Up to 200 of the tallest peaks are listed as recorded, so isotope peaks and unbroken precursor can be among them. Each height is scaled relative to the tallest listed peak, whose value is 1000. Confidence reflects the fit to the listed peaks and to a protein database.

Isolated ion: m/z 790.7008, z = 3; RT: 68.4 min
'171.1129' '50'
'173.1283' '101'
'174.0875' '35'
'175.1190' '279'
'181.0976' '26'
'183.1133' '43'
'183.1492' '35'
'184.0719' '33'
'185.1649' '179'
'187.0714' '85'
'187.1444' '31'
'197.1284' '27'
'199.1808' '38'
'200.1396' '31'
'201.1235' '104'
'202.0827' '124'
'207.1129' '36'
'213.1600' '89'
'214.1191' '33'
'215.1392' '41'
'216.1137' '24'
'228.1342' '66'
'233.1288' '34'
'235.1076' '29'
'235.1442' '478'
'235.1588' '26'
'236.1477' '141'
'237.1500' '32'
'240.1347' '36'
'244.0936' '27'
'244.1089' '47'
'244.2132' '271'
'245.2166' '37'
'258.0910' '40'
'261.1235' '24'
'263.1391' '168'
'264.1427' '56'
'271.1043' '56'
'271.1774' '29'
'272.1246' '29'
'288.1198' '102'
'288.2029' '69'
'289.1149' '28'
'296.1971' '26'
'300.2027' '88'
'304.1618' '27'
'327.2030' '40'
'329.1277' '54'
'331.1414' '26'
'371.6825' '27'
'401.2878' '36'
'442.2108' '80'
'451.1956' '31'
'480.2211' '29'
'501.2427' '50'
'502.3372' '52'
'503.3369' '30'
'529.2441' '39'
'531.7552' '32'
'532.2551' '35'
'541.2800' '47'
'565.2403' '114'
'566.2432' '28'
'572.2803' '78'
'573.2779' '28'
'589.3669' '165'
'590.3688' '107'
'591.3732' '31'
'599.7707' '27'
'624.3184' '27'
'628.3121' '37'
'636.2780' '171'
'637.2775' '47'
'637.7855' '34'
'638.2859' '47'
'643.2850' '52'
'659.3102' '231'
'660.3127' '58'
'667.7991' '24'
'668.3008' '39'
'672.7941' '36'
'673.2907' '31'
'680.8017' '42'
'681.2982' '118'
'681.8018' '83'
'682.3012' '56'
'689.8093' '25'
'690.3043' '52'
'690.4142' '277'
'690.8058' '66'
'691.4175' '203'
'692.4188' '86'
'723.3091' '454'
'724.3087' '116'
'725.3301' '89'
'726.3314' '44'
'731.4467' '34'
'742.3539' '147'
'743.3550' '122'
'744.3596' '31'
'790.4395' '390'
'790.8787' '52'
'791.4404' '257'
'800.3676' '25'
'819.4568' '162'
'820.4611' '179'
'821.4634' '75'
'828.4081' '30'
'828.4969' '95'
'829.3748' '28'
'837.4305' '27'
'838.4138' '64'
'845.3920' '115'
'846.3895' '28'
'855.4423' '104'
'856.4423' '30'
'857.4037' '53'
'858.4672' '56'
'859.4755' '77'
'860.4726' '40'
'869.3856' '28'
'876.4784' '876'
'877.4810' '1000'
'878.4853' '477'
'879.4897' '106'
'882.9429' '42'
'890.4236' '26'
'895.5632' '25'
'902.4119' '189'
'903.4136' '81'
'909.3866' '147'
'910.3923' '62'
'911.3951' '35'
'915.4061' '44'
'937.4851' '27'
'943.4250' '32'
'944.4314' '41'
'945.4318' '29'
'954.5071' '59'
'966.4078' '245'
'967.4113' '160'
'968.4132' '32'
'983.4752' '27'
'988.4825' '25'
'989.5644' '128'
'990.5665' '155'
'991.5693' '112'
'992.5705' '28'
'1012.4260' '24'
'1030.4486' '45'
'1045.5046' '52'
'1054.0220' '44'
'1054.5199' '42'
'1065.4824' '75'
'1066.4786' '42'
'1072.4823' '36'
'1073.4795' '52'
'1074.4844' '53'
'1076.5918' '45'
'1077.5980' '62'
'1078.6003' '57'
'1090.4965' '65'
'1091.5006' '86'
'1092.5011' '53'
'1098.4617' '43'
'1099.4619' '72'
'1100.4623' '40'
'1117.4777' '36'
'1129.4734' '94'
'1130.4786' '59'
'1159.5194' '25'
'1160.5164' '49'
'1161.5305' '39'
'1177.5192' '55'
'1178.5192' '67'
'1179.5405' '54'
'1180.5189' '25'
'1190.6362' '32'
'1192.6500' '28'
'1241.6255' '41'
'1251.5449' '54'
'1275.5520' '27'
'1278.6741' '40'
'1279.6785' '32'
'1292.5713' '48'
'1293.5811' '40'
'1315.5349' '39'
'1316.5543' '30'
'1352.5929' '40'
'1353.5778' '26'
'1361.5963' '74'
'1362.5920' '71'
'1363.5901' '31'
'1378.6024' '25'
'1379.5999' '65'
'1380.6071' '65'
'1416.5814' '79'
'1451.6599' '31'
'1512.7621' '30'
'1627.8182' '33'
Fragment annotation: 175.1190 = y1, 304.1618 = y2, 451.1956 = y3, 565.2403 = y4, 636.2780 = y5, 723.3091 = y6, 909.3866 = y7, 966.4078 = y8, 1129.4734 = y9, 1315.5349 = y11, 1416.5814 = y12, 213.1600 = b2, 327.2030 = b3, 742.3539 = b7, 855.4423 = b8, 954.5071 = b9, 1241.6255 = b12, 501.2427 = y4-CH4SO, 572.2803 = y5-CH4SO, 659.3102 = y6-CH4SO, 845.3920 = y7-CH4SO, 902.4119 = y8-CH4SO, 1251.5449 = y11-CH4SO, 1352.5929 = y12-CH4SO, 1451.6599 = y13-CH4SO, 725.3301 = b7-NH3, 837.4305 = b8-H2O, 838.4138 = b8-NH3, 937.4851 = b9-NH3, 185.1649 = a2, 288.1198 = int. TGE, 329.1277 = int. PC[+57.0215]A, 331.1414 = int. GWS, 442.2108 = int. PC[+57.0215]AL, 541.2800 = int. PC[+57.0215]ALV, 566.2432 = y4 iso1, 637.2775 = y5 iso1, 660.3127 = y6-CH4SO iso1, 724.3087 = y6 iso1, 726.3314 = b7-NH3 iso1, 743.3550 = b7 iso1, 744.3596 = b7 iso2, 846.3895 = y7-CH4SO iso1, 856.4423 = b8 iso1, 903.4136 = y8-CH4SO iso1, 910.3923 = y7 iso1, 911.3951 = y7 iso2, 967.4113 = y8 iso1, 968.4132 = y8 iso2, 1130.4786 = y9 iso1
First choice: LVNSPC[+57.0215]ALVTGEYGWSANM[+15.9949]ER
Reliability: 99%
Calculated monoisotopic mass: 2369.0780 Da
Cleavages seen: 15 of 20
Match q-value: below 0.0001
Measured neutral mass: 2369.081 Da
Residues whose order the peaks leave open: L1-V2, S4-A7, G11-E12
Probable co-eluting peptide: YVNDLHNSFSNSLGETSTLLR (3+), giving 263.1391 = b2, 288.2029 = y2, 401.2878 = y3, 502.3372 = y4, 589.3669 = y5, 690.4142 = y6, 819.4568 = y7, 876.4784 = y8, 943.4250 = b8, 989.5644 = y9, 1076.5918 = y10, 1090.4965 = b9, 1190.6362 = y11, 1378.6024 = b12

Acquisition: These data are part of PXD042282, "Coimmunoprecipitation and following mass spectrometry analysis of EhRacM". Organism: Entamoeba histolytica HM-1:IMSS. Conditions of this sample: strain: HM-1:IMSS; material: trophozoites; genotype: HA-EhRacM overexpression; treatment: DSP crosslinking; medium: BIS medium; extract: anti-HA co-immunoprecipitation eluate. Proteolytic enzyme: trypsin. These spectra were measured on Orbitrap Fusion Lumos.